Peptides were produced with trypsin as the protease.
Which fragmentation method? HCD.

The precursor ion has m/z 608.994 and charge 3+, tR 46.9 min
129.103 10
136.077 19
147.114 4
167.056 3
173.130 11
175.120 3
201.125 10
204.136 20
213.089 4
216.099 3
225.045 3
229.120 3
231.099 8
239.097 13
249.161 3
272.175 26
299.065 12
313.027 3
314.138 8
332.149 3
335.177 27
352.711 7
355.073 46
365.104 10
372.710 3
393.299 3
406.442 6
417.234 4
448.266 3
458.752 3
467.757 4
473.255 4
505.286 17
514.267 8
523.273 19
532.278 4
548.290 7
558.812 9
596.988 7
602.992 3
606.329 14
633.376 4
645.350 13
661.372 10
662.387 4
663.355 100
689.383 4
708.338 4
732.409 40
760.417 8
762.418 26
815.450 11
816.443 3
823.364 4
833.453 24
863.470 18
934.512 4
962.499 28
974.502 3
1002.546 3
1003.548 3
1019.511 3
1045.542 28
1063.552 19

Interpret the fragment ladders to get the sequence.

Precursor: m/z 608.994; charge: 3+; neutral mass: 1823.960 Da.

Reading from the C-terminal end, the y series starts at water plus a proton (19.018):
y1 147.114: +128.096 = K
y2 204.136: +57.022 = G
y3 335.177: +131.041 = M
y4 448.266: +113.089 = L/I
y5 505.286: +57.020 = G
y6 606.329: +101.043 = T
y7 663.355: +57.026 = G
y8 762.418: +99.063 = V
y9 863.470: +101.052 = T
Last y ion to whole peptide (MH+): 961.50 = a gap of unknown composition

b ladder, starting at 1.007 for a proton, read from the N-terminus:
b ion 548.290: +547.283 = a gap of unknown composition
b ion 661.372: +113.082 = L/I
b ion 732.409: +71.037 = A
b ion 833.453: +101.044 = T
b ion 962.499: +129.046 = E
b ion 1063.552: +101.053 = T

That gives [547.283 Da]LATETVGTGLMGK; these steps do not settle the rest. L is written for L/I.

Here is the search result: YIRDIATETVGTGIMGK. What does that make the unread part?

YIRD accounts for the 547.283 gap (calc. 547.275).
The peptide's calculated mass is 1823.945 Da.

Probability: 99%
Marked peaks:
mz,ion
147.114,y1+
204.136,y2+
335.177,y3+
448.266,y4+
505.286,y5+
606.329,y6+
663.355,y7+
762.418,y8+
863.470,y9+
548.290,b4+
661.372,b5+
732.409,b6+
833.453,b7+
417.234,b7++
962.499,b8+
1063.552,b9+
532.278,b9++
129.103,y1-H2O+
645.350,y7-H2O+
372.710,y8-H2O++
974.502,y10-H2O+
815.450,b7-H2O+
816.443,b7-NH3+
1045.542,b9-H2O+
523.273,b9-H2O++
249.161,a2+
633.376,a5+
934.512,a8+
602.992,precursor-H2O+++
173.130,internal TV-CO
201.125,internal TV
213.089,internal TE-H2O
216.099,internal GTG
229.120,internal DI
231.099,internal TE
314.138,internal TET-H2O
332.149,internal TET
136.077,imm Y